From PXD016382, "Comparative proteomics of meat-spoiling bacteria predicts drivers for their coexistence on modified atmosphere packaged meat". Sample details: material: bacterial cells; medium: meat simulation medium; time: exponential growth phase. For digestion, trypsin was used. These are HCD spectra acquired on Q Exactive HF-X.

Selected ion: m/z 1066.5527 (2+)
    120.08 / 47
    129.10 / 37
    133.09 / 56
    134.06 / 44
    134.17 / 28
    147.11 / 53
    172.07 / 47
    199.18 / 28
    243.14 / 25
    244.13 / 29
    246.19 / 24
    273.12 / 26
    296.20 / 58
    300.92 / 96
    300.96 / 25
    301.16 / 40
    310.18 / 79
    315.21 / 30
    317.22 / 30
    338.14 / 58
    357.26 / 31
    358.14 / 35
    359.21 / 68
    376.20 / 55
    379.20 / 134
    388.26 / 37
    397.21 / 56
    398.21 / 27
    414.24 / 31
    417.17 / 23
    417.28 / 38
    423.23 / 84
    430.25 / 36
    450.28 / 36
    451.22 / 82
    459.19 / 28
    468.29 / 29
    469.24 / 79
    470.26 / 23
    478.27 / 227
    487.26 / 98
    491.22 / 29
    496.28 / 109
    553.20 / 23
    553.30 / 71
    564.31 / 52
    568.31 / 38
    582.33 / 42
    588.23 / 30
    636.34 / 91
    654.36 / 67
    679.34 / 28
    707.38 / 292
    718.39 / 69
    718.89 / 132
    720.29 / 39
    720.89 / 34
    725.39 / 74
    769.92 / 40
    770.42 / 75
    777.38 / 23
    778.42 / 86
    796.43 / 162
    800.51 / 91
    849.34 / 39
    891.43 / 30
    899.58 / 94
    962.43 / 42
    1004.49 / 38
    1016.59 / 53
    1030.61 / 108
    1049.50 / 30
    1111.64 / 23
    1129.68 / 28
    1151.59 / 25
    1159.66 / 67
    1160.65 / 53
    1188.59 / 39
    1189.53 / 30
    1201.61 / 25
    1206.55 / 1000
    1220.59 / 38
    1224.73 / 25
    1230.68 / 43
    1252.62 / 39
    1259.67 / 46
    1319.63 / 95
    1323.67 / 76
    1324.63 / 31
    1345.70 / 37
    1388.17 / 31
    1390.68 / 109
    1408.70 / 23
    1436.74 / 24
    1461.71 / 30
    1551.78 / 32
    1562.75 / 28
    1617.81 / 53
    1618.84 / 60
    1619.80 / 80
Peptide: QVVSVGTAAIPFLENDDSNR
Probability correct: 99%
Modifications: none; Theoretical neutral mass: 2131.0546 Da; Error: +17.0 ppm; Share of listed intensity explained: 38%; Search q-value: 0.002; Residues whose order the peaks leave open: Q1-S4, P11-F12, N15-D16, S18-R20
Peaks accounted for: immonium F at 120.08; int. SVG at 244.13; int. GTAA at 301.16; b3-NH3 at 310.18; y3 at 376.20; b4-NH3 at 397.21; b4 at 414.24; int. PFLE at 487.26; y4 at 491.22; b5-NH3 at 496.28; b6-NH3 at 553.30; y5-H2O at 588.23; b7-NH3 at 654.36; y6 at 720.29; b8-NH3 at 725.39; b9-NH3 at 796.43; y7 at 849.34; y8 at 962.43; y10-NH3 at 1189.53; y10 at 1206.55; y11 at 1319.63; y12 at 1390.68; y13 at 1461.71; y14 at 1562.75; y15 at 1619.80